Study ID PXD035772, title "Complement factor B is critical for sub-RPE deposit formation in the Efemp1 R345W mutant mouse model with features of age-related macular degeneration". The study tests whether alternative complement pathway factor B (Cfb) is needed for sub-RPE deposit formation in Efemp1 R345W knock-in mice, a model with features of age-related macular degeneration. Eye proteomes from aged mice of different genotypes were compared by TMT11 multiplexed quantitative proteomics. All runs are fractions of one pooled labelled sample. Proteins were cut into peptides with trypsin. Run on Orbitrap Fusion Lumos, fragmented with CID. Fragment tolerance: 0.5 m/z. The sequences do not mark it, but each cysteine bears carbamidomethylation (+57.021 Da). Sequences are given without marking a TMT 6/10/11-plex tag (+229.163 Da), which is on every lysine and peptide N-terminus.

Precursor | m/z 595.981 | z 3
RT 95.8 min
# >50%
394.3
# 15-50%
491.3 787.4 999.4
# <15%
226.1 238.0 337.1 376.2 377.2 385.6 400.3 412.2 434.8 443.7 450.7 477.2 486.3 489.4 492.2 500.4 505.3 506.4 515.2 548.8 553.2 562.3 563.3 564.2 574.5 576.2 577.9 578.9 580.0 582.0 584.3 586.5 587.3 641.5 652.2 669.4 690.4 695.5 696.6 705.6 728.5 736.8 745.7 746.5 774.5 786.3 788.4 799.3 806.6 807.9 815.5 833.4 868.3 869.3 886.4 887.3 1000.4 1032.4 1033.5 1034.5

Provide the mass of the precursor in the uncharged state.
Using (m/z − 1.00728) × 3, the mass is 1784.921 Da.

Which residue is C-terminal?
Lysine, i.e. K.

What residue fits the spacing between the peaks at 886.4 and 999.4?
Measured gap 113.0 versus residue mass 113.1: a match to leucine or isoleucine (L/I).

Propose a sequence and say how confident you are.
{"QMYM[+15.9949]SLPQGEK": "fairly high"}

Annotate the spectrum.
- 376.2: y(1)
- 505.3: y(2)
- 562.3: y(3)
- 690.4: y(4)
- 787.4: y(5)
- 394.3: y(5)(2+)
- 652.2: b(3)
- 799.3: b(4)
- 886.4: b(5)
- 443.7: b(5)(2+)
- 999.4: b(6)
- 500.4: b(6)(2+)
- 868.3: b(5)-H2O
- 434.8: b(5)-H2O(2+)
- 491.3: b(6)-H2O(2+)
- 377.2: y(1)+i
- 563.3: y(3)+i
- 788.4: y(5)+i
- 887.3: b(5)+i
- 1000.4: b(6)+i

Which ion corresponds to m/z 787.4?
The ion at m/z 787.4 is y(5), corresponding to the last 5 residues (PQGEK), charge 1+.

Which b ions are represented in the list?
b3, b4, b5 and b6.

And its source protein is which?
Glutamine synthetase (Glul, P15105), residues 15 to 25 (not unique: other genes encoding it, 2).